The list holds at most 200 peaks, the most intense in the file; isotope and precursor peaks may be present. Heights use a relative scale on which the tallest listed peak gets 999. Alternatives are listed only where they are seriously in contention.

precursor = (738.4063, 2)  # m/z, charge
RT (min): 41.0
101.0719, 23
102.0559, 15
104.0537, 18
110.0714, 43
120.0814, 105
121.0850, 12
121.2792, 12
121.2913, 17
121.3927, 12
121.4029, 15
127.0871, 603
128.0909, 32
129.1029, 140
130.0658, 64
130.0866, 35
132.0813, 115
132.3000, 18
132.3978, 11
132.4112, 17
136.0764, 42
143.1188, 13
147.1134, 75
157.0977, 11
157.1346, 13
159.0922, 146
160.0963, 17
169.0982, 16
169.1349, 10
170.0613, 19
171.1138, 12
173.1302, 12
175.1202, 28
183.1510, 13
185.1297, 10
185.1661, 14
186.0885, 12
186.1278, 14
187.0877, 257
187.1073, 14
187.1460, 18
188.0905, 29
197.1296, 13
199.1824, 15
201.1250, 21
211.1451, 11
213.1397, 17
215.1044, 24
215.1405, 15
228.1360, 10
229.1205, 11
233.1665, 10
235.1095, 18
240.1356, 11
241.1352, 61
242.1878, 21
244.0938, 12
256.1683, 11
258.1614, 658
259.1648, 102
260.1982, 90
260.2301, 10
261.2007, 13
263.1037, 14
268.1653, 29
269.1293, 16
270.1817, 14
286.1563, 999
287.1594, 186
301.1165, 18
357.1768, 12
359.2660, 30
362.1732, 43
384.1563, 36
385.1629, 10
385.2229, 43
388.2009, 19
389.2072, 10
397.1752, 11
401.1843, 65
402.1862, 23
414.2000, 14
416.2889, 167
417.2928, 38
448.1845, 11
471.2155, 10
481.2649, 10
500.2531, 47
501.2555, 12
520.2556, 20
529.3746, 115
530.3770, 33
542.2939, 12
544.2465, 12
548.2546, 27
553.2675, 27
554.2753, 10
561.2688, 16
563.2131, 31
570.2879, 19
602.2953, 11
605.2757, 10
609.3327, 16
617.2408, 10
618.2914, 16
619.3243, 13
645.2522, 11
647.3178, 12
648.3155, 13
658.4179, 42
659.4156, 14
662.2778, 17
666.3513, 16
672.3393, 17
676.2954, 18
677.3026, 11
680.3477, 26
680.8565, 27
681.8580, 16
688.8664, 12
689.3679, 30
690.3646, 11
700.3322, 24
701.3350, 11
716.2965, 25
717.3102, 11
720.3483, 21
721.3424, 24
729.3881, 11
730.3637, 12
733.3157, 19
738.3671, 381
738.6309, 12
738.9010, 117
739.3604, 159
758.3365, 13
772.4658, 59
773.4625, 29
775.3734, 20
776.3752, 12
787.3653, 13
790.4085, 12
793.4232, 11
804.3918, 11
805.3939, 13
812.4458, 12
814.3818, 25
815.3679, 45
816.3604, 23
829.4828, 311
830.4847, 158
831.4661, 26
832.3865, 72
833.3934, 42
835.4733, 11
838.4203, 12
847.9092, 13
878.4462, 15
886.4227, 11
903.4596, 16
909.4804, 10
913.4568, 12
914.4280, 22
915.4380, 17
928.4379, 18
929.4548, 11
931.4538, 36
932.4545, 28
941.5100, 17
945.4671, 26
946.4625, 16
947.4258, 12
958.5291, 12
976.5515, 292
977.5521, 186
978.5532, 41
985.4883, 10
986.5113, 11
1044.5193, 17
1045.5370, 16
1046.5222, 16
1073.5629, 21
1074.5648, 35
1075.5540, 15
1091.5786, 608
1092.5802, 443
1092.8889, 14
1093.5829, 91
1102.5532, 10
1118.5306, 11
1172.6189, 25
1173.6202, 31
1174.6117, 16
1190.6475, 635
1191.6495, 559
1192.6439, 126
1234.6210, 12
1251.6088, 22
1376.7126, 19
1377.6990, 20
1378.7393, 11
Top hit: VWVDFGNELGVLK (secure, 99%)
Modifications: none
Molecular formula: C70H106N16O19
Precursor mass error: +10.9 ppm
Matched intensity: 64%
Species: Nitratidesulfovibrio vulgaris
Peak annotations: 102.0559 -> Imm-E, 120.0814 -> Imm-F, 121.0850 -> Imm-F isotope, 129.1029 -> y1-18, 130.0866 -> y1-17, 143.1188 -> internal-LG-28, 147.1134 -> y1, 157.0977 -> internal-GV, 159.0922 -> Imm-W, 160.0963 -> Imm-W isotope, 171.1138 -> internal-LG, 187.1073 -> internal-VD-28, 215.1044 -> internal-VD, 235.1095 -> internal-DF-28, 242.1878 -> y2-18, 244.0938 -> internal-NE, 258.1614 -> a2, 259.1648 -> a2 isotope, 260.1982 -> y2, 261.2007 -> y2 isotope, 263.1037 -> internal-DF, 270.1817 -> internal-LGV, 286.1563 -> b2, 287.1594 -> b2 isotope, 301.1165 -> internal-GNE, 357.1768 -> internal-NEL, 359.2660 -> y3, 362.1732 -> internal-VDF, 385.2229 -> b3, 401.1843 -> internal-WVD, 402.1862 -> internal-WVD isotope, 414.2000 -> internal-GNEL, 416.2889 -> y4, 417.2928 -> y4 isotope, 448.1845 -> internal-FGNE, 500.2531 -> b4, 501.2555 -> b4 isotope, 529.3746 -> y5, 530.3770 -> y5 isotope, 548.2546 -> internal-WVDF, 619.3243 -> a5, 647.3178 -> b5, 658.4179 -> y6, 659.4156 -> y6 isotope, 680.3477 -> y12-17^2, 688.8664 -> y12^2, 772.4658 -> y7, 773.4625 -> y7 isotope, 829.4828 -> y8, 830.4847 -> y8 isotope, 947.4258 -> b8, 976.5515 -> y9, 977.5521 -> y9 isotope, 978.5532 -> y9 2nd isotope, 1073.5629 -> y10-18, 1091.5786 -> y10, 1092.5802 -> y10 isotope, 1093.5829 -> y10 2nd isotope, 1173.6202 -> y11-17, 1190.6475 -> y11, 1191.6495 -> y11 isotope, 1192.6439 -> y11 2nd isotope

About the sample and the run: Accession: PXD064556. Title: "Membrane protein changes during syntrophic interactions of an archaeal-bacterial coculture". The study's record names Nitratidesulfovibrio vulgaris str. Hildenborough and Methanococcus maripaludis S2. Experimental condition: material: whole cells; medium: CCMA medium, anaerobic, 37 °C; time: stationary phase. Digestion of the proteins employed trypsin. Run on Orbitrap Exploris 480, fragmented with HCD.